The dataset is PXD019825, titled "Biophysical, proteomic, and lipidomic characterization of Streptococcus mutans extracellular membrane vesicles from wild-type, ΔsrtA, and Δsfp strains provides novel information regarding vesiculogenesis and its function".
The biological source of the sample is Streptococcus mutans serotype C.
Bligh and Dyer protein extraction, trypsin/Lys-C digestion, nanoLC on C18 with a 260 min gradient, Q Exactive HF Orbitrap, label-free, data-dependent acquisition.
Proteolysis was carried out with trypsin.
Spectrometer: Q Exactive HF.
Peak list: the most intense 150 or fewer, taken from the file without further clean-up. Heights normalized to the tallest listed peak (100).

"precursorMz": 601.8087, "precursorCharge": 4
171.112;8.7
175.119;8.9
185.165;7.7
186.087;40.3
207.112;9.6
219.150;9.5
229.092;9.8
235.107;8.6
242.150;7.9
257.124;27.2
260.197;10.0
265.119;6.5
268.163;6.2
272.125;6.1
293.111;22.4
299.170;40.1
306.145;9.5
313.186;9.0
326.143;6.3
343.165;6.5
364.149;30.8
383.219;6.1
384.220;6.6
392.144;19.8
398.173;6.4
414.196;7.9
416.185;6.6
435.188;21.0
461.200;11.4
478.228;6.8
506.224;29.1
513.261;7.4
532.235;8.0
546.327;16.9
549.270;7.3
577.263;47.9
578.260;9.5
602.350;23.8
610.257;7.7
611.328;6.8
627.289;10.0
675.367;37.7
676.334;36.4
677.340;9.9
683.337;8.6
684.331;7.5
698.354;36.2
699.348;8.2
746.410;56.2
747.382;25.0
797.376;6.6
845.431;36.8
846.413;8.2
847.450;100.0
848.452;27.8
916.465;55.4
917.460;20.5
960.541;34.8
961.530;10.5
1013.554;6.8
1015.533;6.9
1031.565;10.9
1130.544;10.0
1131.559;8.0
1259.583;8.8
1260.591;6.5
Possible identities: {"AAYEAAVAANNAANAALTAENTAIK": "99%"}
Mods: none
Calculated monoisotopic mass: 2403.2030 Da
Matched intensity: 57%
Cleavages seen: 12 of 24
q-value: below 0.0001
Order not fixed by the main ion series: A1-Y3, A8-A15, N21-A23, I24-K25
Annotation:
  847.450 y8
  746.410 y7
  577.263 b6
  186.087 int AN
  675.367 y6
  676.334 b7
  960.541 y9
  364.149 int AYE
  506.224 b5
  848.452 y8 isotope
  257.124 int AAN
  293.111 int YE
  435.188 b4
  546.327 y5
  1031.565 y10
  260.197 y2
  677.340 b7 isotope
  229.092 int NN
  207.112 int AY-CO
  306.145 b3
  313.186 int AAVA
  171.112 int AV
  235.107 int AY
  242.150 int AAV
  549.270 a6
  1013.554 y10-H2O
  478.228 a5
  265.119 int YE-CO
  272.125 int EAA